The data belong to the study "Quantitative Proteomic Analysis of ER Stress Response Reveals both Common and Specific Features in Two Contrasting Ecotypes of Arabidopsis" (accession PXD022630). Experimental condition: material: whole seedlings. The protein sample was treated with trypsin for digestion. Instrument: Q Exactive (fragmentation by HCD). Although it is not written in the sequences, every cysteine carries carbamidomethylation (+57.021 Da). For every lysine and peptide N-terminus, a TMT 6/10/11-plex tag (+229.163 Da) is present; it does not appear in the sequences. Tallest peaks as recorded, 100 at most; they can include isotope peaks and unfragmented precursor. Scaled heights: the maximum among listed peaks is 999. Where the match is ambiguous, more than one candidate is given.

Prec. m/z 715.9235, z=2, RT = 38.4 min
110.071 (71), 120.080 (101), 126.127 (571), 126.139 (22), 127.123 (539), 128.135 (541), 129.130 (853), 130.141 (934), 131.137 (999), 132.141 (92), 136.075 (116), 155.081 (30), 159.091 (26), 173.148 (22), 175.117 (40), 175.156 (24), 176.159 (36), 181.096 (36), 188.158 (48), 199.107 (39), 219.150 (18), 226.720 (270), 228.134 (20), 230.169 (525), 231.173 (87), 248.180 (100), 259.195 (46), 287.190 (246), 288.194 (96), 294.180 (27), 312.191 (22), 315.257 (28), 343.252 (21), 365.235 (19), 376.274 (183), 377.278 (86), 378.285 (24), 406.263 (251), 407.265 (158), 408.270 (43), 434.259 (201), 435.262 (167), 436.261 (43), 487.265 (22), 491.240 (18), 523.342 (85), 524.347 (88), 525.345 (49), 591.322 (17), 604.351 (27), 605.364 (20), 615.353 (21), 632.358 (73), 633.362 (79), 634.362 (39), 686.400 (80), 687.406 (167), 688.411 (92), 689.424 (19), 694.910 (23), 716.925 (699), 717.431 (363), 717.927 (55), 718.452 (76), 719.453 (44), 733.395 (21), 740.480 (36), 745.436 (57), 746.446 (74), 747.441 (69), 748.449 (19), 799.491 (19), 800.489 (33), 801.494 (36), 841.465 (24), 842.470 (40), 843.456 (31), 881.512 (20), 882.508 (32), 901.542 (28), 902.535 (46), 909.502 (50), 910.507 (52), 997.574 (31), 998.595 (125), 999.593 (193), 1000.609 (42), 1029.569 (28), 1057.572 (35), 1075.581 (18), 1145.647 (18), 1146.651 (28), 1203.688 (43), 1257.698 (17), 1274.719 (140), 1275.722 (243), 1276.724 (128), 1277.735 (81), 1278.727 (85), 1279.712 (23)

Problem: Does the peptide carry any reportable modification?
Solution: No reportable modification.

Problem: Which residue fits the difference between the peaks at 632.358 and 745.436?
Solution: The match is leucine or isoleucine (L/I): gap 113.078, residue mass 113.084.

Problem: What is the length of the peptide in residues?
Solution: 8 residues.

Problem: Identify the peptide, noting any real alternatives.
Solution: GFPTIYFK
Certainty: 99%

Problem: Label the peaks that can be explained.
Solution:
* 376.274 = y1+
* 523.342 = y2+
* 686.400 = y3+
* 799.491 = y4+
* 997.574 = y6+
* 287.190 = b1+
* 434.259 = b2+
* 632.358 = b4+
* 745.436 = b5+
* 259.195 = a1+
* 406.263 = a2+
* 294.180 = int. PTI-H2O
* 312.191 = int. PTI
* 120.080 = imm(F)
* 136.075 = imm(Y)
* 230.169 = cleaved tag
* 126.127 = reporter
* 127.123 = reporter
* 128.135 = reporter
* 129.130 = reporter
* 130.141 = reporter
* 131.137 = reporter
* 132.141 = reporter isotope
* 231.173 = cleaved tag isotope
* 288.194 = b1+ isotope
* 377.278 = y1+ isotope
* 378.285 = y1+ 2nd isotope

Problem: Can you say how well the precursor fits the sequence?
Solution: The computed m/z is 715.9260; the error is therefore -3.5 ppm.

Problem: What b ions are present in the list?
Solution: b1, b2, b4 and b5.

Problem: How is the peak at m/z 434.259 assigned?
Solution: The identity of the m/z 434.259 peak is b2+: the first 2 residues (GF), charge 1+.

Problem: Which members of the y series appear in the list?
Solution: y1, y2, y3, y4 and y6.